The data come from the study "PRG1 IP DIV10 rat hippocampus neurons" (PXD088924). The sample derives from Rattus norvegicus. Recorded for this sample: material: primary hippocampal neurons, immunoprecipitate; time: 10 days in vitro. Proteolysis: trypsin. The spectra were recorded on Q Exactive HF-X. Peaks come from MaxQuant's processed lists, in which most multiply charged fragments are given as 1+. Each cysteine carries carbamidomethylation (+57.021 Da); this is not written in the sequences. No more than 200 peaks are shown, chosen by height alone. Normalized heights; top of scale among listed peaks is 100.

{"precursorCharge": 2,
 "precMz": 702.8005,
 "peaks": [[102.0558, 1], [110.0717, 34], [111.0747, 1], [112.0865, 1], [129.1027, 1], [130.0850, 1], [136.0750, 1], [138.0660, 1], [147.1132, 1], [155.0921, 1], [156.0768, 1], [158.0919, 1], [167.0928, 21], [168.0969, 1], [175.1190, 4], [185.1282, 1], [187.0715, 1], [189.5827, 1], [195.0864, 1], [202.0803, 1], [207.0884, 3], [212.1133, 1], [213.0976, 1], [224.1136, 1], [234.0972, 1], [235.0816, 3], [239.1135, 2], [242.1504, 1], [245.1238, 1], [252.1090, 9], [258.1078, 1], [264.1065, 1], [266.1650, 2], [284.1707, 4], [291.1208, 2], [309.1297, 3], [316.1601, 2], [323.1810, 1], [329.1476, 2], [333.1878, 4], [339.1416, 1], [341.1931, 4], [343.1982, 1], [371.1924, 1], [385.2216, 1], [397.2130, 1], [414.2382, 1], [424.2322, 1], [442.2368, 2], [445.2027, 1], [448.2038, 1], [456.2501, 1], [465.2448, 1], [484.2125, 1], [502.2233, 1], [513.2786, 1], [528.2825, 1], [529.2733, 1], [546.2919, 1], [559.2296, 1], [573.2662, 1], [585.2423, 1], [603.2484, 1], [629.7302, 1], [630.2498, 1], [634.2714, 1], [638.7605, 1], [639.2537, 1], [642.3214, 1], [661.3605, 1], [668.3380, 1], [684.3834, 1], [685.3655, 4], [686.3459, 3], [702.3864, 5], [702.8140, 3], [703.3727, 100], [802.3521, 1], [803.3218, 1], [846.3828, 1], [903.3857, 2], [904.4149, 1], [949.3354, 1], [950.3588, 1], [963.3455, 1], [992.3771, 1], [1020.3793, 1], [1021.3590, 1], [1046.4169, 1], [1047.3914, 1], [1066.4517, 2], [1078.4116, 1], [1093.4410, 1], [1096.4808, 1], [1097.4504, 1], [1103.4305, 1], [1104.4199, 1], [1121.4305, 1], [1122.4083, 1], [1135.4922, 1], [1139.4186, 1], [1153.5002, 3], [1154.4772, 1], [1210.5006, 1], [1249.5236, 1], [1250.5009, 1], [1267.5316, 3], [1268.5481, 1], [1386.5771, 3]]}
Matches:
- HNSGRNCESSEK - 0.90
Mods: only the fixed ones | Precursor error: +1.2 ppm | Backbone bonds with an ion: 4 of 11 | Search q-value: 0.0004 | Measured neutral mass: 1403.586 Da | Order taken from the database: G4-E11
Annotated peaks:
  102.0558 imm E
  110.0717 imm H
  111.0747 imm H iso1
  112.0865 imm R-NH3
  129.1027 y1-H2O
  130.0850 y1-NH3
  147.1132 y1
  224.1136 a2
  234.0972 b2-H2O
  235.0816 b2-NH3
  252.1090 b2
  339.1416 b3
  634.2714 y11++
  1066.4517 y9
  1135.4922 y10-H2O
  1153.5002 y10
  1249.5236 y11-H2O
  1250.5009 y11-NH3
  1267.5316 y11